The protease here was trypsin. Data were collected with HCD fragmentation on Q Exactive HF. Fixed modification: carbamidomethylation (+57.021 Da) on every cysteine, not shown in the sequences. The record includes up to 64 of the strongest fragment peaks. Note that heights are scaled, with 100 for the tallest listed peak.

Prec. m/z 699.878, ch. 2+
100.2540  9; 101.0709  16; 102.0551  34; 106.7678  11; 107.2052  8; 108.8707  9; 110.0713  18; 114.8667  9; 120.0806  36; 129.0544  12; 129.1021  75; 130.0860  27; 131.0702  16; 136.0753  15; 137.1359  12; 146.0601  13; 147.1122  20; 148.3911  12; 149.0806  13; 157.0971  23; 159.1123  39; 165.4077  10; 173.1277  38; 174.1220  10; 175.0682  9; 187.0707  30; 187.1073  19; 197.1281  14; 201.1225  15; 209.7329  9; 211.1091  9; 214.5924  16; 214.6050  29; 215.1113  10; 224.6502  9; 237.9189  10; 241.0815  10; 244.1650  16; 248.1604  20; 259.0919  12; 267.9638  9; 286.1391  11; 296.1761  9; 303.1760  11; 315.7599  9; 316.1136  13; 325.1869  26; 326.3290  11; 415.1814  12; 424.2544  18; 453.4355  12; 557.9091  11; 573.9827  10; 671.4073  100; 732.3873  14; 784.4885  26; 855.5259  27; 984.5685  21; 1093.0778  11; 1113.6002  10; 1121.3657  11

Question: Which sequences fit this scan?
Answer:
1. VGEEEALPVQVTK (0.99)

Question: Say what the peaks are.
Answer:
y1: 147.1122
y2: 248.1604
y6: 671.4073
y7: 784.4885
y8: 855.5259
y9: 984.5685
b2: 157.0971
b3: 286.1391
b4: 415.1814
y1-NH3: 130.0860
a2: 129.1021
internal-GEE: 316.1136
internal-PVQ: 325.1869
internal-PVQV: 424.2544
immonium Q: 101.0709
immonium E: 102.0551

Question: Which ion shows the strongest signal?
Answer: It is y6 at m/z 671.4073: the last 6 residues (PVQVTK), charge 1+.